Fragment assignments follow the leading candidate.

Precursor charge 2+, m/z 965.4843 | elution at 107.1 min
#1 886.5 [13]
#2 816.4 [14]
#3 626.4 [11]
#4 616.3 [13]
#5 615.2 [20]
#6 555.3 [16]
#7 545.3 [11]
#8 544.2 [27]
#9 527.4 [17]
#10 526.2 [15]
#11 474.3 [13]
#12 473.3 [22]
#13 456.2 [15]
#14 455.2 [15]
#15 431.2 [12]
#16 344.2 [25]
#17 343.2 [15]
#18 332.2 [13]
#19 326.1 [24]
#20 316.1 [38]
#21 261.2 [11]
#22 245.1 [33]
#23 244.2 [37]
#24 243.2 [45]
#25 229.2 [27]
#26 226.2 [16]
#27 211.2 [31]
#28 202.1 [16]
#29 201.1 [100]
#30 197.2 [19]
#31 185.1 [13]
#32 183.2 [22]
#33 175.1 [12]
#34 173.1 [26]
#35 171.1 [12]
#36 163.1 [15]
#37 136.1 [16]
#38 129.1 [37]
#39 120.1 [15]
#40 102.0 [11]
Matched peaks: 261.2 (y2); 332.2 (y3); 431.2 (y4); 886.5 (y8); 229.2 (b2); 344.2 (b3); 473.3 (b4); 615.2 (b6); 816.4 (b8); 243.2 (y2-18); 211.2 (b2-18); 326.1 (b3-18); 455.2 (b4-18); 526.2 (b5-18); 102.0 (a1); 201.1 (a2); 316.1 (a3); 544.2 (b5 or y5)
Peptide: [+42.0106]-SVDEAANSDIVDKLVAEL (likely)
Measured neutral mass: 1928.954 Da

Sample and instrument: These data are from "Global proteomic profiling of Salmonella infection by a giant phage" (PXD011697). Sample conditions: organism: Salmonella enterica serovar Typhimurium; material: cells; medium: M9CA medium with glucose. Cleavage enzyme: trypsin. Acquisition instrument: Orbitrap Fusion Lumos. Expect fragment mass errors of up to 0.5 m/z.